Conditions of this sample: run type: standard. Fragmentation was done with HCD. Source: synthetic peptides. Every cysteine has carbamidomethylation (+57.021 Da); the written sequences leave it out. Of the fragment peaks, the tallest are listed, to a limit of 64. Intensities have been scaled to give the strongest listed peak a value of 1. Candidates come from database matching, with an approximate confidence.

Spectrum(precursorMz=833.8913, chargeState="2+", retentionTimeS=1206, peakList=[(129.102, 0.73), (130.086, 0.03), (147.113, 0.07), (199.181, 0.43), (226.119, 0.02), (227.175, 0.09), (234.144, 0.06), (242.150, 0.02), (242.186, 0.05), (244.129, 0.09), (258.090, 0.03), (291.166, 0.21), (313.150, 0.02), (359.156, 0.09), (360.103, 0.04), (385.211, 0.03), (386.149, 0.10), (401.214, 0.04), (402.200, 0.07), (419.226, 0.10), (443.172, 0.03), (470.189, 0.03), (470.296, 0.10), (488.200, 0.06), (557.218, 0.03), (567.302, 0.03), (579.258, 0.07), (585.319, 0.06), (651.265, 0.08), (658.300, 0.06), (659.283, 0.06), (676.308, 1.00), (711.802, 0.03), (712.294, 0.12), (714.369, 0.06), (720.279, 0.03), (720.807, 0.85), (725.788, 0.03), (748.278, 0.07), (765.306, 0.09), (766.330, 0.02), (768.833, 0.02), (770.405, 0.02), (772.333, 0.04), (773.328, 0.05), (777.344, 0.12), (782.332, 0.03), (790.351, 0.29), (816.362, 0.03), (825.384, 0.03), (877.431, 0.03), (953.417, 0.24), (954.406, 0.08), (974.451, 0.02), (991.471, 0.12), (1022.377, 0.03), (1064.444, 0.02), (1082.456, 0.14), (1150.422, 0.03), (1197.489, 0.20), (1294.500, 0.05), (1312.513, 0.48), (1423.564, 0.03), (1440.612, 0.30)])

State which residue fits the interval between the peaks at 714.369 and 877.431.
Observed 163.062, residue mass 163.063, matched to tyrosine (Y).

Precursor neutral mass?
1665.768 Da, from (m/z − 1.00728) × 2.

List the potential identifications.
- LIKDDEYNPCQGSK (99%)

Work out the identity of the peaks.
ion	m/z
y1-18	129.102
y1-17	130.086
y1	147.113
a2	199.181
b2	227.175
y2	234.144
int(IK)	242.186
int(KD)	244.129
int(PC)	258.090
y3	291.166
int(KDD)	359.156
int(DDE)	360.103
int(PCQ)	386.149
y4-18	401.214
y4-17	402.200
y4	419.226
int(PCQG)	443.172
b4	470.296
int(KDDE)	488.200
y5	579.258
b5	585.319
y6-18	658.300
y6-17	659.283
y6	676.308
y12-18^2+	711.802
y12-17^2+	712.294
b6	714.369
y12^2+	720.807
y13-17^2+	768.833
y7-18	772.333
y7-17	773.328
y13^2+	777.344
y7	790.351
precursor-17^2+	825.384
b7	877.431
y8	953.417
b8-17	974.451
b8	991.471
y9-18	1064.444
y9	1082.456
y10	1197.489
y11-18	1294.500
y11	1312.513
y12-17	1423.564
y12	1440.612

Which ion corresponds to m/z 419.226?
The annotation at m/z 419.226 is y4, which stands for the last 4 residues (QGSK), charge 1+.

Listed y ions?
y1, y2, y3, y4, y5, y6, y7, y8, y9, y10, y11, y12 and y13.

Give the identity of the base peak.
Identity of m/z 676.308: y6 - the last 6 residues (PCQGSK), charge 1+.